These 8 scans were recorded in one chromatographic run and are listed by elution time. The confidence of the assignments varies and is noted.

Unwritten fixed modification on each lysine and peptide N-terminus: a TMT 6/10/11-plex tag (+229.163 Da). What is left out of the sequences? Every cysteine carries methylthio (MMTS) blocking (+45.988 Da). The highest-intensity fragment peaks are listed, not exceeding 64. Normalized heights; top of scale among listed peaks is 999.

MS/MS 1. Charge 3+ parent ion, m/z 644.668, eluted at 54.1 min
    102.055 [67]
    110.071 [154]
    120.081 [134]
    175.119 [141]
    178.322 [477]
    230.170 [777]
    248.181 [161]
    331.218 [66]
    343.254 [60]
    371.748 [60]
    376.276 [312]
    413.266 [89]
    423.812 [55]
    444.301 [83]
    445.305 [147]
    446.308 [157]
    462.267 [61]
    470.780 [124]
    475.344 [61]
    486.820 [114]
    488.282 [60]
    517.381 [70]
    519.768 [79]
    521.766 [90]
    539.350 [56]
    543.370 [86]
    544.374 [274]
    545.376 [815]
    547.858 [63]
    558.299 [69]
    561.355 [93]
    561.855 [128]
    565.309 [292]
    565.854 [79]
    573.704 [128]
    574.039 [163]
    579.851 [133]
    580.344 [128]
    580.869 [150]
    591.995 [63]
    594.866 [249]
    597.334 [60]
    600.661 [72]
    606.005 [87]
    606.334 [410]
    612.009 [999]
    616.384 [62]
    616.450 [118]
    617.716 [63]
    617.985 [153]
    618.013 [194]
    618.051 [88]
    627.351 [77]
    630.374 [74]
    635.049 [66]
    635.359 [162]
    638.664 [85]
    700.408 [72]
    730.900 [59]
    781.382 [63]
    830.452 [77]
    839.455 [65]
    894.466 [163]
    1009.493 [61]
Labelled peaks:
m/z 175.12: y(1) +R
m/z 565.31: y(4) +YLN
m/z 781.38: y(6) +TD
m/z 894.47: y(7) +L
m/z 1009.49: y(8) +D
m/z 371.75: b(4)^2+
m/z 519.77: b(6)^2+ +T(ph)D
m/z 413.27: b(5)-H3PO4^2+
m/z 470.78: b(6)-H3PO4^2+
m/z 635.36: b(9)-H3PO4^2+
m/z 830.45: b(12)-H3PO4^2+
m/z 612.01: parent-H3PO4^3+
m/z 638.66: parent-H2O^3+
m/z 230.17: intact tag
Proposed peptide: RLSRT(ph)DLTDYLNR
Reliability: 0.90
Not ruled out: RLS(ph)RTDLTDYLNR (prob. 0.10)
These differ only in where the modification sits.
Modified residues: phosphorylation on T5 | Monoisotopic mass: 1930.9829 Da | Explained intensity: 32% | Species: Mus musculus

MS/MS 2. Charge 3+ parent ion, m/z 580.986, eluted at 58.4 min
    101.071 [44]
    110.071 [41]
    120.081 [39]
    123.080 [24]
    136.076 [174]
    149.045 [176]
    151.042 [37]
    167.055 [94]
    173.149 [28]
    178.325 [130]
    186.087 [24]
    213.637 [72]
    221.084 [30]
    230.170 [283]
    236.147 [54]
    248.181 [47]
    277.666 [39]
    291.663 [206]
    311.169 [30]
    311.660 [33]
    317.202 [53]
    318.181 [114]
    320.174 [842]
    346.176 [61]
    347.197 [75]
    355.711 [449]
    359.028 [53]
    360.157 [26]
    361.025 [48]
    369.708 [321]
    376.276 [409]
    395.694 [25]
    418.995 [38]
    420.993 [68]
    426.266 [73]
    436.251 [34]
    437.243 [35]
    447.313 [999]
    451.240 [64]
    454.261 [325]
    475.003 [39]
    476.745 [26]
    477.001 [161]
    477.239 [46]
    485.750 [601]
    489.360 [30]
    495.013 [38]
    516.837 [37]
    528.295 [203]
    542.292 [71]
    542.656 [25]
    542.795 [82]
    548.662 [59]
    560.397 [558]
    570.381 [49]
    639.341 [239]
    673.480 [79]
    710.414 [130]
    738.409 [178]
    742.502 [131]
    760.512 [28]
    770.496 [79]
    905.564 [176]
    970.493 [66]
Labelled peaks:
m/z 376.28: y(1) +K
m/z 447.31: y(2) +A
m/z 560.40: y(3) +L
m/z 673.48: y(4) +L
m/z 317.20: b(1) +S
m/z 454.26: b(2) +H
m/z 291.66: b(3)^2+ +Q
m/z 639.34: b(4) +G
m/z 320.17: b(4)^2+
m/z 738.41: b(5) +V
m/z 369.71: b(5)^2+
m/z 451.24: b(6)^2+ +Y
m/z 742.50: y(5)-H3PO4
m/z 905.56: y(6)-H3PO4
m/z 436.25: b(2)-H2O
m/z 311.17: b(4)-H2O^2+
m/z 311.66: b(4)-NH3^2+
m/z 970.49: b(7)-H3PO4
m/z 485.75: b(7)-H3PO4^2+
m/z 542.29: b(8)-H3PO4^2+
m/z 426.27: a(2)
m/z 710.41: a(5)
m/z 186.09: internal-QG
m/z 101.07: imm. Q
m/z 110.07: imm. H
m/z 136.08: imm. Y
m/z 230.17: intact tag
m/z 542.80: b(8)-H3PO4^2+ iso1
Proposed peptide: SHQGVYS(ph)LLAK
Reliability: 0.99
Modified residues: phosphorylation on S7 | Monoisotopic mass: 1739.9377 Da | Explained intensity: 71% | Species: Mus musculus

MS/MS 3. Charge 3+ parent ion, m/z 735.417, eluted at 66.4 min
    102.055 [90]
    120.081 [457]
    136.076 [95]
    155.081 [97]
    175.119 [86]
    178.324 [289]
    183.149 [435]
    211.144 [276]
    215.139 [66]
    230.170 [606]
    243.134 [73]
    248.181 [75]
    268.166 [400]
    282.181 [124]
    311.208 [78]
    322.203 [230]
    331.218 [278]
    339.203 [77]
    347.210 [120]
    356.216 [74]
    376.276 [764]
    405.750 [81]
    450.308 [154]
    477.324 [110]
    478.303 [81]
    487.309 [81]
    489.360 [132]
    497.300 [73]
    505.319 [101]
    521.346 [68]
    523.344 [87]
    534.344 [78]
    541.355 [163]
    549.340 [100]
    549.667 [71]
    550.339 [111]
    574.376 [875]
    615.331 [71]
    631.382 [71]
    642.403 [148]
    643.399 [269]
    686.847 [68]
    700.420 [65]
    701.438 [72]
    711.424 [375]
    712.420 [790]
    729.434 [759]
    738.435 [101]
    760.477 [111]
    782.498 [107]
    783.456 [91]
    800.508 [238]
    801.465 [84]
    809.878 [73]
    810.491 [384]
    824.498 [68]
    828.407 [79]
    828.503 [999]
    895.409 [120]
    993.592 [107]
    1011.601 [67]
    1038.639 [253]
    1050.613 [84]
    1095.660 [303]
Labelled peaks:
m/z 376.28: y(1) +K
m/z 477.32: y(2) +T
m/z 574.38: y(3) +P
m/z 828.41: y(5) +SS(ph)
m/z 331.22: b(1) +T
m/z 541.36: b(3) +PI
m/z 642.40: b(4) +T
m/z 729.43: b(5) +S
m/z 828.50: b(6) +V
m/z 1038.64: b(8) +PL
m/z 1095.66: b(9) +G
m/z 643.40: y(4)-H3PO4
m/z 322.20: y(4)-H3PO4^2+
m/z 801.47: y(6)-H3PO4
m/z 1011.60: y(8)-H3PO4
m/z 783.46: y(14)-H3PO4^2+
m/z 523.34: b(3)-H2O
m/z 711.42: b(5)-H2O
m/z 810.49: b(6)-H2O
m/z 701.44: a(5)
m/z 800.51: a(6)
m/z 155.08: internal-GP
m/z 183.15: internal-PI-CO
m/z 211.14: internal-PI
m/z 215.14: internal-IT
m/z 268.17: internal-PLG
m/z 282.18: internal-PLA
m/z 339.20: internal-GPLA
m/z 478.30: internal-PLGPL
m/z 549.34: internal-PLGPLA
m/z 230.17: intact tag
Proposed peptide: TPITSVPLGPLASS(ph)PTK
Reliability: 0.98
Modified residues: phosphorylation on S14 | Monoisotopic mass: 2203.2271 Da | Explained intensity: 68% | Species: Mus musculus

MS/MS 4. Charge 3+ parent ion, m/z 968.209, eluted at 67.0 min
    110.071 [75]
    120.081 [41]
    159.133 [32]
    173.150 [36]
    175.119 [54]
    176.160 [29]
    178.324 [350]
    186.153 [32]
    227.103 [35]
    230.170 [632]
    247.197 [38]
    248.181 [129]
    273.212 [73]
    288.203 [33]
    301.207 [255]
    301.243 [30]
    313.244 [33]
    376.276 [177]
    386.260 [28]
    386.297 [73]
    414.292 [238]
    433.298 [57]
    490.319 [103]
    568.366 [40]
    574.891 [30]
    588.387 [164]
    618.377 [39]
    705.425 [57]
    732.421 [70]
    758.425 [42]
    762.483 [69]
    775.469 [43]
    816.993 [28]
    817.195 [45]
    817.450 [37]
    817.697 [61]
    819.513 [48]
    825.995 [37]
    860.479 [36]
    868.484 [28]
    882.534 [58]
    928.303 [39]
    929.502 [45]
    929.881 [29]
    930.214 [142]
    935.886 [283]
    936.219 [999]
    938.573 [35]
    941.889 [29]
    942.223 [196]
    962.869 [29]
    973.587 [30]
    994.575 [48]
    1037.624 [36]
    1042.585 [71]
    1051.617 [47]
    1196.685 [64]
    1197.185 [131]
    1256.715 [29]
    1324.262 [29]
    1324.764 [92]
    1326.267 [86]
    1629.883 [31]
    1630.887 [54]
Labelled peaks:
m/z 376.28: y(1) +K
m/z 433.30: y(2) +G
m/z 490.32: y(3) +G
m/z 618.38: y(4) +Q
m/z 732.42: y(5) +N
m/z 860.48: y(6) +Q
m/z 301.21: b(1) +A
m/z 414.29: b(2) +L
m/z 568.37: b(4) +PG
m/z 705.43: b(5) +H
m/z 588.39: b(7)^2+ +LK
m/z 938.57: b(13)^2+
m/z 929.50: y(7)-H3PO4
m/z 1042.59: y(8)-H3PO4
m/z 1256.72: y(10)-H3PO4
m/z 1629.88: y(13)-H3PO4
m/z 273.21: a(1)
m/z 386.30: a(2)
m/z 762.48: internal-PGHLK
m/z 110.07: imm. H
m/z 120.08: imm. F
m/z 230.17: intact tag
m/z 1630.89: y(13)-H3PO4 iso1
Proposed peptide: ALPGHLKPFETLLS(ph)QNQGGK
Reliability: 0.99
Modified residues: phosphorylation on S14 | Monoisotopic mass: 2901.6086 Da | Explained intensity: 40%

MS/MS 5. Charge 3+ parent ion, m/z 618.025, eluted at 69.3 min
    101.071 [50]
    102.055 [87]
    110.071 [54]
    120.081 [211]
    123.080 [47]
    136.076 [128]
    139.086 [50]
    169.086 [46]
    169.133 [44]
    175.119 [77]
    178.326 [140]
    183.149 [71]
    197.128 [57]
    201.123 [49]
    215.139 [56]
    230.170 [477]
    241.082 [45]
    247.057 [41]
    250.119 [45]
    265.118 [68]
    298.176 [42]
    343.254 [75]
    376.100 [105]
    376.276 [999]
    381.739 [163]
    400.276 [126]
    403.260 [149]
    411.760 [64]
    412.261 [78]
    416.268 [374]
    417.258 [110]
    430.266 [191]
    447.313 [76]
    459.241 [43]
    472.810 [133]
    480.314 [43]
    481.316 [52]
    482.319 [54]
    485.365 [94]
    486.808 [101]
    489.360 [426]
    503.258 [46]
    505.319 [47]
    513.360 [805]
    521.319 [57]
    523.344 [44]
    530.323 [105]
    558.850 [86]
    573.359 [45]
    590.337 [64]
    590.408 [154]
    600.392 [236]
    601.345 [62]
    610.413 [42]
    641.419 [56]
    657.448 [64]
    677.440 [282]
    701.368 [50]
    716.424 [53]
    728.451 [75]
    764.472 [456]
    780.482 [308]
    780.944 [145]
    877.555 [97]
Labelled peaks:
m/z 376.28: y(1) +K
m/z 489.36: y(2) +L
m/z 590.41: y(3) +T
m/z 677.44: y(4) +S
m/z 764.47: y(5) +S
m/z 877.56: y(6) +L
m/z 343.25: b(1) +L
m/z 400.28: b(2) +G
m/z 513.36: b(3) +L
m/z 610.41: b(4) +P
m/z 780.48: b(6)-H3PO4
m/z 485.37: a(3)
m/z 197.13: internal-TL-H2O
m/z 201.12: internal-LS
m/z 215.14: internal-TL
m/z 298.18: internal-PLS
m/z 230.17: intact tag
Proposed peptide: LGLPTS(ph)PLSSTLK
Reliability: 0.90
Not ruled out: LGLPT(ph)SPLSSTLK (prob. 0.10)
These differ only in where the modification sits.
Modified residues: phosphorylation on S6 | Monoisotopic mass: 1851.0524 Da | Explained intensity: 52% | Species: Mus musculus

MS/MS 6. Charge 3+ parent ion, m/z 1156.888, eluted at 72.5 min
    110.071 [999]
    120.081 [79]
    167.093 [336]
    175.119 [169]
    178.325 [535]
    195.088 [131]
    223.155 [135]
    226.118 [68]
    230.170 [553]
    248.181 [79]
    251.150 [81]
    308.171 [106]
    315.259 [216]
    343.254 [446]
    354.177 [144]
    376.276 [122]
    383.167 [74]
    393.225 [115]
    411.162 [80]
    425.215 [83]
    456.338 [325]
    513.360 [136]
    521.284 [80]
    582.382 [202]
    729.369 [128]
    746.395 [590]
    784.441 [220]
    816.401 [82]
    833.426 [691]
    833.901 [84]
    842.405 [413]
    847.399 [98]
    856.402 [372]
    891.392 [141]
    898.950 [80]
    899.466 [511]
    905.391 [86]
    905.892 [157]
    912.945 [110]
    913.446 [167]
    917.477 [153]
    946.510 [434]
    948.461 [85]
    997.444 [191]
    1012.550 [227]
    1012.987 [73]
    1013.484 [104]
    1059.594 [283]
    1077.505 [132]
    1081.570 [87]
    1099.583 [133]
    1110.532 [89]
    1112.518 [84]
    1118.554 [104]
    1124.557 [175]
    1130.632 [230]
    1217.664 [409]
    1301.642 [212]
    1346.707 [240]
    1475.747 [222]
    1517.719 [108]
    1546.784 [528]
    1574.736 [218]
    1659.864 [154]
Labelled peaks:
m/z 175.12: y(1) +R
m/z 393.23: y(3) +AF
m/z 521.28: y(4) +Q
m/z 746.40: y(6) +PQ
m/z 833.43: y(7) +S
m/z 946.51: y(8) +L
m/z 1059.59: y(9) +L
m/z 1130.63: y(10) +A
m/z 1217.66: y(11) +S
m/z 1346.71: y(12) +E
m/z 1475.75: y(13) +E
m/z 1546.78: y(14) +A
m/z 1659.86: y(15) +I
m/z 343.25: b(1) +L
m/z 456.34: b(2) +L
m/z 513.36: b(3) +G
m/z 997.44: b(7)
m/z 1110.53: b(8) +L
m/z 905.39: b(15)^2+
m/z 729.37: y(6)-NH3
m/z 816.40: y(7)-NH3
m/z 582.38: b(4)-H3PO4
m/z 784.44: b(6)-H3PO4
m/z 899.47: b(7)-H3PO4
m/z 1012.55: b(8)-H3PO4
m/z 1099.58: b(9)-H3PO4
m/z 1301.64: b(11)-H3PO4
m/z 1517.72: b(13)-H3PO4
m/z 1574.74: b(14)-H3PO4
m/z 856.40: b(15)-H3PO4^2+
m/z 912.95: b(16)-H3PO4^2+
m/z 948.46: b(17)-H3PO4^2+
m/z 1012.99: b(18)-H3PO4^2+
m/z 1077.51: b(19)-H3PO4^2+
m/z 315.26: a(1)
m/z 167.09: internal-GH-CO
m/z 195.09: internal-GH
m/z 223.16: internal-HI-CO
m/z 226.12: internal-PQ
m/z 251.15: internal-HI
m/z 308.17: internal-GHI
m/z 354.18: internal-PQQ
m/z 411.16: internal-SEGH
m/z 425.22: internal-PQQA
m/z 110.07: imm. H
m/z 120.08: imm. F
m/z 230.17: intact tag
m/z 905.89: b(15)^2+ iso1
m/z 913.45: b(16)-H3PO4^2+ iso1
m/z 1013.48: b(18)-H3PO4^2+ iso1
Proposed peptide: LLGS(ph)SDDLSSDSEGHIAEESALLSPQQAFR
Reliability: 0.65
Not ruled out: LLGSS(ph)DDLSSDSEGHIAEESALLSPQQAFR (prob. 0.35)
These differ only in where the modification sits.
Species: Mus musculus

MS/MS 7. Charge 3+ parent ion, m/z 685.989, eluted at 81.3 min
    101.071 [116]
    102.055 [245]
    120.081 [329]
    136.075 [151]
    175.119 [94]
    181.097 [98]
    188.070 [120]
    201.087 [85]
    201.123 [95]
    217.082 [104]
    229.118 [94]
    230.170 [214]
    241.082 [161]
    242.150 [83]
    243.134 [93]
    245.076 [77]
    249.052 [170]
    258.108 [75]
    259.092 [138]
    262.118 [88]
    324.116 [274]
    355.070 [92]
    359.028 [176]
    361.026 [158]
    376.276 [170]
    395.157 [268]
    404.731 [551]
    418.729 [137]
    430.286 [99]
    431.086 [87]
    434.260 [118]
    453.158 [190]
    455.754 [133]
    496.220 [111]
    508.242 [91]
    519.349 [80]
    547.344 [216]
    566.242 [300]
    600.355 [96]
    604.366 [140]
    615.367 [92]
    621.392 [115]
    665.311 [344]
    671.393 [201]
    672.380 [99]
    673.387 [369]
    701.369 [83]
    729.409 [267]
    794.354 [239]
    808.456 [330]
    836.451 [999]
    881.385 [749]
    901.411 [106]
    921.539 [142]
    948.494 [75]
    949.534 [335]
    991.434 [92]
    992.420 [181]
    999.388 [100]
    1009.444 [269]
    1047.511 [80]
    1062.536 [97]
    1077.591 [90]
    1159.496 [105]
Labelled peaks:
m/z 175.12: y(1) +R
m/z 324.12: y(2) +C
m/z 453.16: y(3) +E
m/z 566.24: y(4) +I
m/z 665.31: y(5) +V
m/z 794.35: y(6) +E
m/z 881.39: y(7) +S
m/z 1009.44: y(8) +Q
m/z 434.26: b(2) +FG
m/z 547.34: b(3) +I
m/z 604.37: b(4) +G
m/z 1047.51: b(7) +S(ph)YL
m/z 991.43: y(8)-H2O
m/z 992.42: y(8)-NH3
m/z 496.22: y(8)-H2O^2+
m/z 673.39: b(5)-H3PO4
m/z 836.45: b(6)-H3PO4
m/z 949.53: b(7)-H3PO4
m/z 1077.59: b(8)-H3PO4
m/z 519.35: a(3)
m/z 201.12: internal-EV-CO
m/z 217.08: internal-SE
m/z 229.12: internal-EV
m/z 242.15: internal-LQ
m/z 243.13: internal-IE
m/z 101.07: imm. Q
m/z 102.06: imm. E
m/z 120.08: imm. F
m/z 136.08: imm. Y
m/z 230.17: intact tag
Proposed peptide: FGIGS(ph)YLQSEVIECR
Reliability: 0.99
Modified residues: phosphorylation on S5 | Monoisotopic mass: 2054.9409 Da | Explained intensity: 58% | Species: Mus musculus

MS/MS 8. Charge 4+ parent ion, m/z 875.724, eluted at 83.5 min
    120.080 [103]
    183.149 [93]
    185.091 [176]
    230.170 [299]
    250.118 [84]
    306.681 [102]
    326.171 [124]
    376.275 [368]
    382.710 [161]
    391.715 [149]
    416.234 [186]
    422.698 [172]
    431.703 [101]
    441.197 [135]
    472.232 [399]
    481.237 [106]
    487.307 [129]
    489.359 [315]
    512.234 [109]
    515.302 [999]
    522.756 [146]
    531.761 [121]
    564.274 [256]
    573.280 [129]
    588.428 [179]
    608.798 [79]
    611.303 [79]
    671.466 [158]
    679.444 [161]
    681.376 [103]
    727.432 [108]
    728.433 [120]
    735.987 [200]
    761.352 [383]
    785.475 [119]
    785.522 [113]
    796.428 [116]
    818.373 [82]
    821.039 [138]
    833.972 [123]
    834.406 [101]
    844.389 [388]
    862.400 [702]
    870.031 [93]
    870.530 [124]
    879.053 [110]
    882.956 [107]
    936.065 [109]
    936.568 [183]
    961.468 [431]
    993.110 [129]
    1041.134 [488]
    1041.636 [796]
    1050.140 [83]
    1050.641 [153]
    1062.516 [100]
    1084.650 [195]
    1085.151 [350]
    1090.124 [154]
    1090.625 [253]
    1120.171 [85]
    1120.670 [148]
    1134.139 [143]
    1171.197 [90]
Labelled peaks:
m/z 376.28: y(1) +K
m/z 489.36: y(2) +L
m/z 588.43: y(3) +V
m/z 728.43: y(8)^2+
m/z 870.03: y(11)^2+ +AVL
m/z 1090.12: y(15)^2+
m/z 416.23: b(2) +GE
m/z 515.30: b(3) +V
m/z 761.35: b(5) +PC
m/z 862.40: b(6) +T
m/z 961.47: b(7) +V
m/z 1062.52: b(8) +T
m/z 671.47: y(4)-H3PO4
m/z 679.44: y(8)-H3PO4^2+
m/z 735.99: y(9)-H3PO4^2+
m/z 785.52: y(10)-H3PO4^2+
m/z 821.04: y(11)-H3PO4^2+
m/z 936.07: y(13)-H3PO4^2+
m/z 1041.13: y(15)-H3PO4^2+
m/z 1084.65: y(16)-H3PO4^2+
m/z 1120.17: y(17)-H3PO4^2+
m/z 844.39: b(6)-H2O
m/z 487.31: a(3)
m/z 834.41: a(6)
m/z 185.09: internal-SP
m/z 326.17: internal-EVP
m/z 441.20: internal-PLDD
m/z 512.23: internal-PLDDA
m/z 611.30: internal-PLDDAV
m/z 230.17: intact tag
m/z 870.53: y(11)^2+ iso1
m/z 936.57: y(13)-H3PO4^2+ iso1
m/z 1041.64: y(15)-H3PO4^2+ iso1
m/z 1085.15: y(16)-H3PO4^2+ iso1
m/z 1090.63: y(15)^2+ iso1
m/z 1120.67: y(17)-H3PO4^2+ iso1
Proposed peptide: GEVPCTVTTASPLDDAVLSELKT(ph)VLK
Reliability: 0.85
Not ruled out: GEVPCTVTTASPLDDAVLS(ph)ELKTVLK (prob. 0.15)
These differ only in where the modification sits.
Modified residues: phosphorylation on T23 | Monoisotopic mass: 3498.8575 Da | Explained intensity: 71% | Species: Mus musculus

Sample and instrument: In terms of species, the sample is from Mus musculus. The sample: strain: C57BL/6J; material: quadriceps muscle; extract: TiO2 phosphopeptide enrichment (acetyl-lysine flow-through); sex: male; mixed groups: young, aged, aged + Corylin, pooled reference. The proteins had been digested by trypsin. The peptides were measured on Orbitrap Fusion Lumos.